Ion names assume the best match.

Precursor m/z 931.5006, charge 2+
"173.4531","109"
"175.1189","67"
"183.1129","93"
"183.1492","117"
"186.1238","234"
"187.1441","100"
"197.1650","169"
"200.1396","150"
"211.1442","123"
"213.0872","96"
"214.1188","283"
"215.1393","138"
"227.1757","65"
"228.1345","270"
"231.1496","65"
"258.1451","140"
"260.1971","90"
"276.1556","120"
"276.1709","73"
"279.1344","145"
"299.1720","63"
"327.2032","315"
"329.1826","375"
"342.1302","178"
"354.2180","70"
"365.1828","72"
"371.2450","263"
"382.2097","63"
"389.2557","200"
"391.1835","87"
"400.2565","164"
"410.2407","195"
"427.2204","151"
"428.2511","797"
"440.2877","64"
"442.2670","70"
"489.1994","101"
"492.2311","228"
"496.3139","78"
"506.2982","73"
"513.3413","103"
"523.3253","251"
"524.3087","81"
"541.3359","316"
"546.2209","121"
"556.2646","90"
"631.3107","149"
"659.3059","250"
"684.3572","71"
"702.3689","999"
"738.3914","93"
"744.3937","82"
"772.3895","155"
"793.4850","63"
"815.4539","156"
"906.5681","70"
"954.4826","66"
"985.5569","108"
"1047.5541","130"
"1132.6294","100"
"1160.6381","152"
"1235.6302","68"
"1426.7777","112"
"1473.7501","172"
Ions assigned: 276.1556 is y2 +EK | 391.1835 is y3 +D | 492.2311 is y4 +T | 702.3689 is y6 +PI | 815.4539 is y7 +I | 985.5569 is y9 +GI | 1132.6294 is y10 +F | 1473.7501 is y13 +PDE | 276.1709 is b2 +KF | 389.2557 is b3 +L | 1047.5541 is b9 | 1160.6381 is b10 +I | 258.1451 is y2-H2O | 684.3572 is y6-H2O | 371.2450 is b3-H2O | 342.1302 is int PDE | 427.2204 is int PITD | 489.1994 is int PDEF | 546.2209 is int PDEFG | 556.2646 is int PITDE | 659.3059 is int PDEFGI
Peptide: KFLPDEFGIIPITDEK
Reliability: near certain
Elemental formula: C88H136N18O26
Monoisotopic mass: 1860.9873 Da
Error: -0.4 ppm
Matched intensity: 38%
Backbone bonds with an ion: 9 of 15
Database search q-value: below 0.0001
Order not shown by the fragments: K1-F2, P4-E6, G8-I9, P11-I12, E15-K16

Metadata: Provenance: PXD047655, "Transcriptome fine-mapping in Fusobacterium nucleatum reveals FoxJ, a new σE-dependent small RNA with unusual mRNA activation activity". The sample under study is from Fusobacterium nucleatum subsp. nucleatum ATCC 23726. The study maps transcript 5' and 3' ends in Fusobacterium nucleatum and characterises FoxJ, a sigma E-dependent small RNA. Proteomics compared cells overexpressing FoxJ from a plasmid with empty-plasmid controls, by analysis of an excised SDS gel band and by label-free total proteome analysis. The sample: strain: ATCC 23726; material: cells; genome: NZ_CP028109.1. Proteolytic enzyme: trypsin. The mass spectrometer used was Orbitrap Fusion, with HCD as the fragmentation method.